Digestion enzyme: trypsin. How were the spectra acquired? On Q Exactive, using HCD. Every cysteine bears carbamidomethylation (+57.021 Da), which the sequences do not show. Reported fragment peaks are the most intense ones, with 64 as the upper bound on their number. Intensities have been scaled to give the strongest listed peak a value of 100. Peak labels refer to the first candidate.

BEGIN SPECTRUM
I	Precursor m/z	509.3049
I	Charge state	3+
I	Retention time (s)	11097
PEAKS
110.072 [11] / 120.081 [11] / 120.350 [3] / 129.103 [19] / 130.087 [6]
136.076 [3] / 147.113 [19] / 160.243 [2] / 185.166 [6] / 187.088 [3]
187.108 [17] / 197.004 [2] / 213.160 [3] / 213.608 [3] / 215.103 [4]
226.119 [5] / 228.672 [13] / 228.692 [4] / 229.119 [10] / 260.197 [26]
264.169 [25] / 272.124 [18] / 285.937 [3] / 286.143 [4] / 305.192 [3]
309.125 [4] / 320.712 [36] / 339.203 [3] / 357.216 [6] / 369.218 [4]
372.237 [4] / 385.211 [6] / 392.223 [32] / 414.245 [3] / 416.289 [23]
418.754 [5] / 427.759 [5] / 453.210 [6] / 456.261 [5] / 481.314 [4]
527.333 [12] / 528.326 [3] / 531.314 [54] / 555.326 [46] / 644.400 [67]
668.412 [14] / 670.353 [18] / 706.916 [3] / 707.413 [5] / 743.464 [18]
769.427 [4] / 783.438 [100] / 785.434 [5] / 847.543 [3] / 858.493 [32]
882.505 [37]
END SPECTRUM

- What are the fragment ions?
  - 147.113: y1 +K
- 260.197: y2 +L
- 416.289: y4 +GV
- 531.314: y5 +D
- 644.400: y6 +L
- 743.464: y7 +V
- 372.237: y7++
- 858.493: y8 +D
- 706.916: y13++
- 456.261: b4
- 555.326: b5 +V
- 668.412: b6 +L
- 783.438: b7 +D
- 392.223: b7++
- 882.505: b8 +V
- 129.103: y1-H2O
- 130.087: y1-NH3
- 527.333: a5
- 185.166: internal-VL-CO
- 187.108: internal-DV-CO
- 213.160: internal-VL
- 215.103: internal-DV
- 229.119: internal-EV
- 272.124: internal-DGV
- 286.143: internal-LDG
- 385.211: internal-VLDG
- 707.413: y13++ isotope

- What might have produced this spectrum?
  {"LGREVLDVLDGVLK": "99%"}

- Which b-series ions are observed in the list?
  b4, b5, b6, b7 and b8.

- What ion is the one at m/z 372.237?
  The signal at m/z 372.237 is annotated y7++: the last 7 residues (VLDGVLK), charge 2+.

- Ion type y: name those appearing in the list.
  y1, y2, y4, y5, y6, y7, y8 and y13.